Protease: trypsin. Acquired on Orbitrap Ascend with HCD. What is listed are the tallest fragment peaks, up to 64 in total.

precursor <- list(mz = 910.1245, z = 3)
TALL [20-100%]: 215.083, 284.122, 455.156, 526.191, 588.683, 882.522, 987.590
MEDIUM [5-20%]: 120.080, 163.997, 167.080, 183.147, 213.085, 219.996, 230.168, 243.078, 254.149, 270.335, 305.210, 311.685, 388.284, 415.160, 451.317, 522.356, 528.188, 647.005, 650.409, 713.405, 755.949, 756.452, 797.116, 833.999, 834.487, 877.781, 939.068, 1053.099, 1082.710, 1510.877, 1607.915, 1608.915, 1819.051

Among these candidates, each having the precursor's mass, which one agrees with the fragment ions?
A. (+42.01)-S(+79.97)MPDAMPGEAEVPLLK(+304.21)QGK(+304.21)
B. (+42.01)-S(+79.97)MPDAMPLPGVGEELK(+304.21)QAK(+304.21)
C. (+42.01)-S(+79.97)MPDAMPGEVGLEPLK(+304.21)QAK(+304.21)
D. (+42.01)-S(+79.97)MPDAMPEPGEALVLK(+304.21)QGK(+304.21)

Answer: B
The b and y ions that match come to 4 for A, 10 for B, 7 for C and 4 for D.

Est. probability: 99%
Peak identities: y1 (451.317); y2 (522.356); y3 (650.409); y4 (1082.710); y8 (1510.877); y8^2+ (755.949); y10^2+ (833.999); y11^2+ (882.522); y12^2+ (939.068); y13^2+ (987.590); y14^2+ (1053.099); b2-H3PO4 (243.078); b4-H3PO4 (455.156); b5-H3PO4 (526.191); PD internal (213.085); PGV internal (254.149); PDA internal (284.122); MPDA internal (415.160); whole tag (305.210); y8^2+ 13C (756.452)